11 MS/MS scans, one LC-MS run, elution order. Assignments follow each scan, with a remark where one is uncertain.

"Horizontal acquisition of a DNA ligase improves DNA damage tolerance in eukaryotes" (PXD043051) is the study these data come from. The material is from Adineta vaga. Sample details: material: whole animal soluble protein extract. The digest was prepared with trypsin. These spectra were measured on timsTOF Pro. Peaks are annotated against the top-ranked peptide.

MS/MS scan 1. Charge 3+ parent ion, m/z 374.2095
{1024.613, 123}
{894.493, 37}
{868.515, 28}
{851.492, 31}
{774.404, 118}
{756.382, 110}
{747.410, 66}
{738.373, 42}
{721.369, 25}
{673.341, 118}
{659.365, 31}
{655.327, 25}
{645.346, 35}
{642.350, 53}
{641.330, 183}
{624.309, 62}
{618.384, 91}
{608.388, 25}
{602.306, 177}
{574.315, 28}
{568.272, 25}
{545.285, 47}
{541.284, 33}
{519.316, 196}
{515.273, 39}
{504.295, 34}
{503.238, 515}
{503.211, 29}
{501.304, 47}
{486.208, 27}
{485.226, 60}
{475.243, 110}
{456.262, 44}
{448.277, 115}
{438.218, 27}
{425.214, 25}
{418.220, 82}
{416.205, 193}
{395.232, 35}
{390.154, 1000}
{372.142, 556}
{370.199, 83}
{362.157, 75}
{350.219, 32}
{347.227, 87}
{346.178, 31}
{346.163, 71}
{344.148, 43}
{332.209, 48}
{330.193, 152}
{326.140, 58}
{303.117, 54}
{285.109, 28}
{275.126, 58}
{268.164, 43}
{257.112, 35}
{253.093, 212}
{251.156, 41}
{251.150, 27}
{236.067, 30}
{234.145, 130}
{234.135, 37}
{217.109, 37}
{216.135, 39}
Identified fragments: [(234.145, "y2"), (347.227, "y3"), (448.277, "y4"), (519.316, "y5"), (618.384, "y6"), (868.515, "y8"), (253.093, "b2"), (390.154, "b3"), (503.238, "b4"), (602.306, "b5"), (673.341, "b6"), (216.135, "y2-H2O"), (501.304, "y5-H2O"), (251.156, "y5-H2O 2+"), (851.492, "y8-NH3"), (372.142, "b3-H2O"), (485.226, "b4-H2O"), (655.327, "b6-H2O"), (756.382, "b7-H2O"), (362.157, "a3"), (475.243, "a4"), (574.315, "a5"), (645.346, "a6"), (251.150, "int(HL)"), (275.126, "int(HH)"), (350.219, "int(HLV)")]
Leading candidate: DHHLVATISK
ID confidence: confident, 99%
PTMs: none | Intensity explained: 65%

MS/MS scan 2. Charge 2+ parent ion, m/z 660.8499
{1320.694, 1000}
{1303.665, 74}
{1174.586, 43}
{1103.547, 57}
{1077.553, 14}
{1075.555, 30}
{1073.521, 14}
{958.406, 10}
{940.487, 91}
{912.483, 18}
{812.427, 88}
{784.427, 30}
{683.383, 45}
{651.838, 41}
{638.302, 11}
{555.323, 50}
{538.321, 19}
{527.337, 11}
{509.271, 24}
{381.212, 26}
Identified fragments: [(381.212, "y3"), (509.271, "y4"), (555.323, "b5"), (683.383, "b6"), (812.427, "b7"), (940.487, "b8"), (1103.547, "b9"), (1174.586, "b10"), (784.427, "a7"), (912.483, "a8"), (1075.555, "a9"), (651.838, "prec-H2O 2+"), (1320.694, "prec")]
Leading candidate: RTPSIQEQYAK
ID confidence: confident, 99%
PTMs: none | Intensity explained: 91%

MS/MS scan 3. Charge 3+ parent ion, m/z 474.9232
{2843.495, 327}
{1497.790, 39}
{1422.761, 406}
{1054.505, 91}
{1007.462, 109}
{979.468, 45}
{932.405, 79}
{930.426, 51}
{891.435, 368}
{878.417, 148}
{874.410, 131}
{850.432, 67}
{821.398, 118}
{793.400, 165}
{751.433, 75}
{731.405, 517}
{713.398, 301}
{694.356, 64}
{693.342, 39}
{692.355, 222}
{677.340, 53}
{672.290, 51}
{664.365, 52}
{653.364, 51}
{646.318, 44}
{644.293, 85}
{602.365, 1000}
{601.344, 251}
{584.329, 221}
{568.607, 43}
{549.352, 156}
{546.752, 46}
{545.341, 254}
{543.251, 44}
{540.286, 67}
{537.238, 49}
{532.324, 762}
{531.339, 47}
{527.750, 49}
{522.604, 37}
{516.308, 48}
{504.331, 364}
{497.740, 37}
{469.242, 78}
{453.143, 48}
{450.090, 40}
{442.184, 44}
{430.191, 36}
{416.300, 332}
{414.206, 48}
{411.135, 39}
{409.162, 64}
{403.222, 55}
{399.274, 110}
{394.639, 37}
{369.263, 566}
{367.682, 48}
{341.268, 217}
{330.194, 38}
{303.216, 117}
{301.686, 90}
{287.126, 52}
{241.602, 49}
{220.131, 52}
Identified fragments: [(303.216, "y2"), (416.300, "y3"), (545.341, "y4"), (602.365, "y5"), (301.686, "y5 2+"), (731.405, "y6"), (891.435, "y7"), (1054.505, "y8"), (527.750, "y8 2+"), (369.263, "b3"), (532.324, "b4"), (692.355, "b5"), (821.398, "b6"), (878.417, "b7"), (1007.462, "b8"), (399.274, "y3-NH3"), (713.398, "y6-H2O"), (874.410, "y7-NH3"), (341.268, "a3"), (504.331, "a4"), (664.365, "a5"), (793.400, "a6"), (979.468, "a8"), (469.242, "prec-NH3 3+"), (1422.761, "prec"), (453.143, "int(YC[Carbamidomethyl]E)")]
Leading candidate: RLVYC[Carbamidomethyl]EGELKR
ID confidence: confident, 99%
PTMs: carbamidomethylation on C5 | Intensity explained: 71%

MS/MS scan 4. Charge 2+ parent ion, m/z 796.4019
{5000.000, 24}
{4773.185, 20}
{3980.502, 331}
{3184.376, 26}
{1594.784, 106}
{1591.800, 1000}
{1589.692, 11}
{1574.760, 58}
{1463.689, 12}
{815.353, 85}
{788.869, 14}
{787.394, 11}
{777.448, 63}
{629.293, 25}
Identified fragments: [(777.448, "y6"), (629.293, "b5"), (815.353, "b7"), (787.394, "prec-H2O 2+"), (1591.800, "prec")]
Leading candidate: VREEDADPEYLKK
ID confidence: possible, 60%
Competing matches: none of these, possible, 40%

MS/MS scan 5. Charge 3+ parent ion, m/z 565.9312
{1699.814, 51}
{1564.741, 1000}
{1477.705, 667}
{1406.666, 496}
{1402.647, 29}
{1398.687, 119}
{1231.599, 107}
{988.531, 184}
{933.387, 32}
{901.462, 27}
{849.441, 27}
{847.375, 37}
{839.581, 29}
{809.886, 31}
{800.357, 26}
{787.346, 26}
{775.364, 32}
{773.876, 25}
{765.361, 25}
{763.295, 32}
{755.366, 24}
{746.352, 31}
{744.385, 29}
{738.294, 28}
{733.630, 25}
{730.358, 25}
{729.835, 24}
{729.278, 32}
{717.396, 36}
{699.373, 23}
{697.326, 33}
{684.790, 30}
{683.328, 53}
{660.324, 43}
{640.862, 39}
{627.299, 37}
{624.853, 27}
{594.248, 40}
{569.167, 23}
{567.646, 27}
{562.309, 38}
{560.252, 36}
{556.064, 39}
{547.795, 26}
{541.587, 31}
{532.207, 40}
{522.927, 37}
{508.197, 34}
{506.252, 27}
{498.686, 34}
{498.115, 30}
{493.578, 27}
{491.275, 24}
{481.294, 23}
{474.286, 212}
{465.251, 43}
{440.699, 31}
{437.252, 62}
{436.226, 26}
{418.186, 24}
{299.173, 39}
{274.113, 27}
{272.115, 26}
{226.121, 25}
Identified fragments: [(474.286, "y3"), (717.396, "y5"), (437.252, "y6 2+"), (660.324, "y10 2+"), (1406.666, "y11"), (1477.705, "y12"), (1564.741, "y13"), (730.358, "y12-H2O 2+"), (773.876, "y13-H2O 2+"), (560.252, "prec-NH3 3+")]
Leading candidate: MSASSDDERKDWIR
ID confidence: probable, 95%
PTMs: none | Intensity explained: 57%

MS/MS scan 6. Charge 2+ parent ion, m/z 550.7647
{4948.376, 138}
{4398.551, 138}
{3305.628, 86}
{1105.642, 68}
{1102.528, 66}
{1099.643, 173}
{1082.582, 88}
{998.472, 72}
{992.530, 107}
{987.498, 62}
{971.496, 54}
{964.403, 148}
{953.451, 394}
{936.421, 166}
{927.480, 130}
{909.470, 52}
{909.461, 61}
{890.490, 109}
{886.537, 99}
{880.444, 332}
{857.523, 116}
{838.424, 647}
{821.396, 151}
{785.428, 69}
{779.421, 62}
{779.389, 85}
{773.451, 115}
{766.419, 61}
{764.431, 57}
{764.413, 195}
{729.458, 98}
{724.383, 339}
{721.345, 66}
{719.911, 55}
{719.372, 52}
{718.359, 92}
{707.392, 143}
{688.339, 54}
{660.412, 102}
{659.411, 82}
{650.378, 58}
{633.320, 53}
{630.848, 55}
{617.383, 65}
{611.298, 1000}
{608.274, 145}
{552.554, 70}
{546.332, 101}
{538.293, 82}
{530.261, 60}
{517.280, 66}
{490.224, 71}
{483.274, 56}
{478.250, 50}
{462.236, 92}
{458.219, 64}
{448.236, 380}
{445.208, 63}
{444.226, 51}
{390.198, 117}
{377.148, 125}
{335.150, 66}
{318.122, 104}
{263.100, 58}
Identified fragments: [(335.150, "y2"), (448.236, "y3"), (611.298, "y4"), (724.383, "y5"), (838.424, "y6"), (953.451, "y7"), (263.100, "b2"), (377.148, "b3"), (318.122, "y2-NH3"), (821.396, "y6-NH3"), (936.421, "y7-NH3")]
Leading candidate: FDNLYLC[Carbamidomethyl]R
ID confidence: confident, 99%
PTMs: carbamidomethylation on C7 | Intensity explained: 42%

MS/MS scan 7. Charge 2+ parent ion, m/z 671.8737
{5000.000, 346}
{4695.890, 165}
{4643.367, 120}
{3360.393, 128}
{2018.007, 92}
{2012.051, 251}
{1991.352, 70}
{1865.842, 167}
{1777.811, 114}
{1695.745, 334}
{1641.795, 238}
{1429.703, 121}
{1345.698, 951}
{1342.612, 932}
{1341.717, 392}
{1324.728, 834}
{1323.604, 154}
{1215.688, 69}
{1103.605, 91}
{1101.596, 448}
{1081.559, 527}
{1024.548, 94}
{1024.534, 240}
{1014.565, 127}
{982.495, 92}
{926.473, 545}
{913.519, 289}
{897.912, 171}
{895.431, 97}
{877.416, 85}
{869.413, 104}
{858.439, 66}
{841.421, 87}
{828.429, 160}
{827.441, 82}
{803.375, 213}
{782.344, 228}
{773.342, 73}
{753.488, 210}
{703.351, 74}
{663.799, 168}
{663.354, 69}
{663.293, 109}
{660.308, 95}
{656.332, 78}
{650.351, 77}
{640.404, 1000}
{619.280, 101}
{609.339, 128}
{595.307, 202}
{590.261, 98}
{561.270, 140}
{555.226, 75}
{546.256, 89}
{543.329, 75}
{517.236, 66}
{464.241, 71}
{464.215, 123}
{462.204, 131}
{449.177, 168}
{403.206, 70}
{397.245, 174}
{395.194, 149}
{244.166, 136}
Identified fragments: [(244.166, "y2"), (640.404, "y6"), (753.488, "y7"), (913.519, "y8"), (1014.565, "y9"), (1101.596, "y10"), (590.261, "b5"), (703.351, "b6"), (869.413, "b8-H2O"), (397.245, "int(PSIV)"), (462.204, "int(LSTC[Carbamidomethyl])")]
Leading candidate: QLSTC[Carbamidomethyl]LPSIVPK
ID confidence: confident, 99%
PTMs: carbamidomethylation on C5 | Intensity explained: 21%

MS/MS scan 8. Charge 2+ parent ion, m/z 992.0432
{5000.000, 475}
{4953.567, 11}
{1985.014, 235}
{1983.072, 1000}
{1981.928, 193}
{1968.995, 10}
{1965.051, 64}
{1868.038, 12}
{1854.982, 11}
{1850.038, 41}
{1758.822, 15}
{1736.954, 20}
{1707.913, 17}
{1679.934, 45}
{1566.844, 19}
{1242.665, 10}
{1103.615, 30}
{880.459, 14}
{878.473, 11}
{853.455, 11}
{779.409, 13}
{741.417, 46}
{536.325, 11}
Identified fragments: [(741.417, "y7"), (878.473, "y8"), (1103.615, "y10"), (1707.913, "y15"), (1854.982, "y16"), (536.325, "b4"), (779.409, "b6"), (880.459, "b7"), (1242.665, "b10"), (1566.844, "b13"), (1679.934, "b14"), (1736.954, "b15"), (1850.038, "b16"), (1983.072, "prec")]
Leading candidate: KFFLNETPKHPLNLGLD
ID confidence: probable, 90%
PTMs: none | Intensity explained: 56%

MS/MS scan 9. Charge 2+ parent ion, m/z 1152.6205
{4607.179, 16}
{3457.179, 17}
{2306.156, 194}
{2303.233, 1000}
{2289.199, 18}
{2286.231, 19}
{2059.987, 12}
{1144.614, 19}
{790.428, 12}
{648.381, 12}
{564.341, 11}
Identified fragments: [(790.428, "y7"), (564.341, "b5")]
Leading candidate: ILSHLIHGDVVC[Carbamidomethyl]AVTISDLNK
ID confidence: possible, 60%
Competing matches: none of these, possible, 40%

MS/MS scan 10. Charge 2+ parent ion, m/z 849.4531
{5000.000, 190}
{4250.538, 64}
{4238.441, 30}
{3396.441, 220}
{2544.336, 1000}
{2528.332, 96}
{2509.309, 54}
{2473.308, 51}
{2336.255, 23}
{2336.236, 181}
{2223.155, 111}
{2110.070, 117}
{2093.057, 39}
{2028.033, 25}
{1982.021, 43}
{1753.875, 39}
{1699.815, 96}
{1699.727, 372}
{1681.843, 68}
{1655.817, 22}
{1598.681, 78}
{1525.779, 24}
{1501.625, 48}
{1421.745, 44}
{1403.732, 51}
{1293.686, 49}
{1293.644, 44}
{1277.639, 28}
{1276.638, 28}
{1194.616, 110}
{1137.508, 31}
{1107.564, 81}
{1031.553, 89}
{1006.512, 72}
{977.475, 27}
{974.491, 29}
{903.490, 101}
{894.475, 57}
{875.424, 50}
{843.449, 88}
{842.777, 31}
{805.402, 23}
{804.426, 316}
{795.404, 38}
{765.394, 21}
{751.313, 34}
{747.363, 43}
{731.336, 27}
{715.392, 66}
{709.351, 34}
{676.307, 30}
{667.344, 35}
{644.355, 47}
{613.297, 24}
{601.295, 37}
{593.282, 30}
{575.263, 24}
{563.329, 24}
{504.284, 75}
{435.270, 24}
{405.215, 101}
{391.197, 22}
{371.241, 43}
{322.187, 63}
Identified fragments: [(804.426, "y7"), (903.490, "y8"), (1031.553, "y9"), (1194.616, "y10"), (1293.686, "y11"), (1421.745, "y12"), (405.215, "b3"), (504.284, "b4"), (667.344, "b5"), (795.404, "b6"), (894.475, "b7"), (1403.732, "y12-H2O"), (974.491, "b8-NH3"), (391.197, "int(YQV)")]
Leading candidate: IYQVYQVPIDNFAK
ID confidence: probable, 90%
PTMs: none | Intensity explained: 22%
Likely interfering peptide: TFGTWTYQAC[Carbamidomethyl]IPVR (2+, m/z 850.41): y3 371.241, y5 644.355, y6 715.392, y7 843.449, y8 1006.512, y9 1107.564, y10 1293.644

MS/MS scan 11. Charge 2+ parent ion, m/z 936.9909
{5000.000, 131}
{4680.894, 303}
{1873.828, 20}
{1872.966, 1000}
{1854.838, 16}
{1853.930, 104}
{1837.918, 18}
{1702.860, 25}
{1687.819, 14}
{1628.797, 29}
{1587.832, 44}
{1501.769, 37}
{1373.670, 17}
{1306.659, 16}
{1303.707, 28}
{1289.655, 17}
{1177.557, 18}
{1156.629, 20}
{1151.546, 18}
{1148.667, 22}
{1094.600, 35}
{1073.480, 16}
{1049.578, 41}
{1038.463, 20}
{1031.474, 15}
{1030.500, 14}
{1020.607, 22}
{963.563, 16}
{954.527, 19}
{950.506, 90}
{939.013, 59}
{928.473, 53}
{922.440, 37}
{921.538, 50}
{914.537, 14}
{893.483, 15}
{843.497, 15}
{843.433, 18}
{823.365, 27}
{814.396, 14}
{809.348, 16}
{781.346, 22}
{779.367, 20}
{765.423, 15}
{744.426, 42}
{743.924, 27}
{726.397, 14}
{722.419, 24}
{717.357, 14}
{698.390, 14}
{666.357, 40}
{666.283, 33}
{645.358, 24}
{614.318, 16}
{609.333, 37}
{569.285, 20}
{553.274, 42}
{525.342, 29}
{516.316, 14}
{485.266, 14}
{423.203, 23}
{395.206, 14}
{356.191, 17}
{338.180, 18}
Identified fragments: [(609.333, "y5"), (722.419, "y6"), (963.563, "y8"), (1094.600, "y9"), (1587.832, "y13"), (1702.860, "y14"), (423.203, "b4"), (666.283, "b6"), (779.367, "b7"), (1038.463, "b9"), (1151.546, "b10"), (395.206, "a4"), (928.473, "prec-NH3 2+"), (1872.966, "prec")]
Leading candidate: GIDHNEIMQIIYITGR
ID confidence: probable, 90%
PTMs: none | Intensity explained: 45%